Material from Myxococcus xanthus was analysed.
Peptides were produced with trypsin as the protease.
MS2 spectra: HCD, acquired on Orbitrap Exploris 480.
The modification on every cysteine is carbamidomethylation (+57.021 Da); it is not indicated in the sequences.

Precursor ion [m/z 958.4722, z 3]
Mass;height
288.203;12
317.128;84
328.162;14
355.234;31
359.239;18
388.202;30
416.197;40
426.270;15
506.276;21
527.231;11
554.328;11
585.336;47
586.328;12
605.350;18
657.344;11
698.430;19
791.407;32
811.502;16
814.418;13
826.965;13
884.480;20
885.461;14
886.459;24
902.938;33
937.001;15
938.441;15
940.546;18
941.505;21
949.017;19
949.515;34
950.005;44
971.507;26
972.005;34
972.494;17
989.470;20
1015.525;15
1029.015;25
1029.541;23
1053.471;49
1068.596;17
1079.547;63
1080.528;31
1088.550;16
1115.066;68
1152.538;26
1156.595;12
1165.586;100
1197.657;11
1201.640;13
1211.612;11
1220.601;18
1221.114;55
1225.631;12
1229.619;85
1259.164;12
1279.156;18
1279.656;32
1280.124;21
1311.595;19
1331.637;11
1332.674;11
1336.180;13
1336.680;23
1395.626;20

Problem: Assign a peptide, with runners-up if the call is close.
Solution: AMNVQTATDSSDRIWEQEILPALER (prob. 0.99)

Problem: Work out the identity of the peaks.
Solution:
ion	m/z
y5	585.336
y6	698.430
y7	811.502
y8	940.546
y9	1068.596
y10	1197.657
y13++	826.965
y14++	884.480
y16++	971.507
y17++	1029.015
y18++	1079.547
y19++	1115.066
y20++	1165.586
y21++	1229.619
y22++	1279.156
y23++	1336.180
b3	317.128
b4	416.197
y20-H2O++	1156.595
y21-H2O++	1220.601
y21-NH3++	1221.114
b5-NH3	527.231
a4	388.202
y16++ iso1	972.005
y22++ iso1	1279.656
y23++ iso1	1336.680

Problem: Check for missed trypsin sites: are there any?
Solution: No cut occurred after R13, so the count is 1.

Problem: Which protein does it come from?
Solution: Peptidase, M20 (Glutamate carboxypeptidase) family (MXAN_0543, Q1DEW1), residues 50 to 74.